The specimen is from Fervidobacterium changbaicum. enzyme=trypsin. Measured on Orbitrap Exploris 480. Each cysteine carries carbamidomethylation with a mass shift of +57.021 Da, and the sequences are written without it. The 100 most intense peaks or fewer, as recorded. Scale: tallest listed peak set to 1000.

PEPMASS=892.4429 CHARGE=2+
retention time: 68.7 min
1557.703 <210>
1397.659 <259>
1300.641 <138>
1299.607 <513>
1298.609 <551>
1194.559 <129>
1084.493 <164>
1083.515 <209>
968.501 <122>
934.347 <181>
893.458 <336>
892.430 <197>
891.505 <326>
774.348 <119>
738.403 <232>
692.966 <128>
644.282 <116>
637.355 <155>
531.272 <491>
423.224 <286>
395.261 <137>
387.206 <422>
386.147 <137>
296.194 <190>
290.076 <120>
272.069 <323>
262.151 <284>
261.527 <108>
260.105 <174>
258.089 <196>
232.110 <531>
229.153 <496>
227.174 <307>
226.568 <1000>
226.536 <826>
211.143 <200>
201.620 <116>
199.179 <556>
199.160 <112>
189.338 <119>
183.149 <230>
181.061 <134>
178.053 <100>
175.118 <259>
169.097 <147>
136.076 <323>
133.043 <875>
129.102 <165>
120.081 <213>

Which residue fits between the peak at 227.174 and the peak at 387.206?
Here the gap is 160.032, a match for cysteine (C) with carbamidomethylation with its residue mass of 160.031.

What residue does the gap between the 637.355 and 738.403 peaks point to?
Spacing 101.048 -> threonine (T), residue mass 101.048.

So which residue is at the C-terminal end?
Residue: lysine (K).

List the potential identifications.
IICVSQDTETTIFEK
Conf.: confident

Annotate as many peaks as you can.
y(3)	423.224
y(5)	637.355
y(6)	738.403
y(8)	968.501
y(9)	1083.515
y(11)	1298.609
y(12)	1397.659
y(13)	1557.703
b(2)	227.174
b(3)	387.206
y(1)-H2O	129.102
y(10)-NH3	1194.559
a(2)	199.179
imm F	120.081
imm C(cam)	133.043
y(11) isotope	1299.607